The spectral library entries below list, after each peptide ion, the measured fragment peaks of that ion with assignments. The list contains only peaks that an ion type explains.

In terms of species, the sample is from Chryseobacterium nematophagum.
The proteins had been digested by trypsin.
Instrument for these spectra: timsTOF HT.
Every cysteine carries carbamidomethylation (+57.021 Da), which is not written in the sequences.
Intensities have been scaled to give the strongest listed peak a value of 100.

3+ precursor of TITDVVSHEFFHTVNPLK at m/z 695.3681
471.291(5) <y(4)>
671.409(12) <y(6)>
808.472(9) <y(7)>
827.450(4) <y(14)^2>
926.971(6) <y(16)-NH3^2>
955.527(4) <y(8)>
1102.606(9) <y(9)>
1368.707(7) <y(11)>
1455.742(21) <y(12)>
1554.811(26) <y(13)>
1653.883(15) <y(14)>
1727.844(7) <b(15)>
1768.902(18) <y(15)>
1851.939(11) <y(16)-H2O>
1869.956(100) <y(16)>
1983.042(8) <y(17)>
2084.086(27) <precursor>
Posterior probability: 0.99